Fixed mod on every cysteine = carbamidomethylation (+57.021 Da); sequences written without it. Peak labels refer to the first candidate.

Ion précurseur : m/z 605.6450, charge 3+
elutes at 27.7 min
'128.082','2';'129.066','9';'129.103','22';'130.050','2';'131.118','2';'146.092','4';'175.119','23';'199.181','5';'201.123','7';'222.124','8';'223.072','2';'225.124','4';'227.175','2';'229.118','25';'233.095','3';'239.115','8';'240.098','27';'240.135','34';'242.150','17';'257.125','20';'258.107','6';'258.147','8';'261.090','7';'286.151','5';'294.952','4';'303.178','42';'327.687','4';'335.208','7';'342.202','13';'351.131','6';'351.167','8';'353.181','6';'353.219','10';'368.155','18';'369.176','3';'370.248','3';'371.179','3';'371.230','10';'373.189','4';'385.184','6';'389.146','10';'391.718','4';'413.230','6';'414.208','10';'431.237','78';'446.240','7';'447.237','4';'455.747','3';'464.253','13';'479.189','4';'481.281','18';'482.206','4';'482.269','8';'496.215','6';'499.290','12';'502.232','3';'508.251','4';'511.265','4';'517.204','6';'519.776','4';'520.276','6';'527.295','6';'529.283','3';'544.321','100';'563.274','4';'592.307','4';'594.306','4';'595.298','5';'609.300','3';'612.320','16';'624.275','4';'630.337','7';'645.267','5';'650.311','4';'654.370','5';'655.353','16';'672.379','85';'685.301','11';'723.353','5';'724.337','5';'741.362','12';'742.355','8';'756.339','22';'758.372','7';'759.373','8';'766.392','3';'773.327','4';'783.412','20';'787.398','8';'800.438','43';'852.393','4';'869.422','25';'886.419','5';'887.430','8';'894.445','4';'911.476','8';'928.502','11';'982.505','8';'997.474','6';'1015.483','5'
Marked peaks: 175.119 y1 +R, 303.178 y2 +Q, 431.237 y3 +Q, 544.321 y4 +L, 672.379 y5 +Q, 800.438 y6 +Q, 928.502 y7 +Q, 258.147 b2 +EK, 371.230 b3 +L, 499.290 b4 +Q, 759.373 b6 +ME, 887.430 b7 +Q, 1015.483 b8 +Q, 508.251 b8^2, 286.151 y2-17, 414.208 y3-17, 527.295 y4-17, 655.353 y5-17, 783.412 y6-17, 911.476 y7-17, 650.311 y10-17^2, 240.135 b2-18, 353.219 b3-18, 481.281 b4-18, 612.320 b5-18, 741.362 b6-18, 869.422 b7-18, 997.474 b8-18, 563.274 b9-18^2, 233.095 int. ME-28, 240.098 int. EQ-18, 242.150 int. LQ, 257.125 int. QQ, 258.107 int. EQ, 261.090 int. ME, 370.248 int. KLQ, 373.189 int. LQM, 385.184 int. QQQ, 502.232 int. LQME, 517.204 int. QMEQ
Top candidate: EKLQMEQQQQLQQR
Estimated confidence: very strong
Alternatives: -
PTMs: none
Molecular formula: C74H127N25O26S
Theoretical neutral mass: 1813.9105 Da
Error: +1.5 ppm
Matched intensity: 65%
Organism: Homo sapiens
Residues the ladder does not order: E1-K2, M5-E6

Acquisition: Sample organism: Homo sapiens. Fragmentation = HCD.